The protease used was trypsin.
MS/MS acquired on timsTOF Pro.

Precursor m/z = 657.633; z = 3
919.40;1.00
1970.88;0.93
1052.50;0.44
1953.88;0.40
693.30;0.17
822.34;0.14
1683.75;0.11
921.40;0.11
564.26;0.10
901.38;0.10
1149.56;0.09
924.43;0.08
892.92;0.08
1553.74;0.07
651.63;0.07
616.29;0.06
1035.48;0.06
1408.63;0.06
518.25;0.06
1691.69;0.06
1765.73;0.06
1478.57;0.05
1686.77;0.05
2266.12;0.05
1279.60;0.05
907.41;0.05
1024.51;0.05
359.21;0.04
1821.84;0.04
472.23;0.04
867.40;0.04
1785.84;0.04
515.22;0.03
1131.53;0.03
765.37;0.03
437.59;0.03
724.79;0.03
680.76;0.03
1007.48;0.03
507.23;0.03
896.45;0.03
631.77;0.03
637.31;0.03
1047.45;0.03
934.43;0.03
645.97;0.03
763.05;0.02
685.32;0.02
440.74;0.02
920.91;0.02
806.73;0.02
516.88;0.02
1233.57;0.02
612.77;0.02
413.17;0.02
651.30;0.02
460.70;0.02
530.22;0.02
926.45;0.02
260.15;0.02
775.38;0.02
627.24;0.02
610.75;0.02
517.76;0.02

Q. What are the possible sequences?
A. WTEWHALQPEEGMSNR - 99%

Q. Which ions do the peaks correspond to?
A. y8 919.40, p 1970.88, b8 1052.50, y6 693.30, y7 822.34, y14 1683.75, y5 564.26, y8-H2O 901.38, b9 1149.56, b7 924.43, y15(2+) 892.92, p-H2O(3+) 651.63, y11(2+) 616.29, b8-NH3 1035.48, b8-NH3(2+) 518.25, y9-H2O(2+) 515.22, b9-H2O 1131.53, y4 507.23, y9 1047.45

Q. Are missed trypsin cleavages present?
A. The peptide contains none.

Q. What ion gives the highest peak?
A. m/z 919.40 is labelled y8, which refers to the last 8 residues (PEEGMSNR), charge 1+.

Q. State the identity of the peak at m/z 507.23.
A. The ion at m/z 507.23 is y4, corresponding to the last 4 residues (MSNR), charge 1+.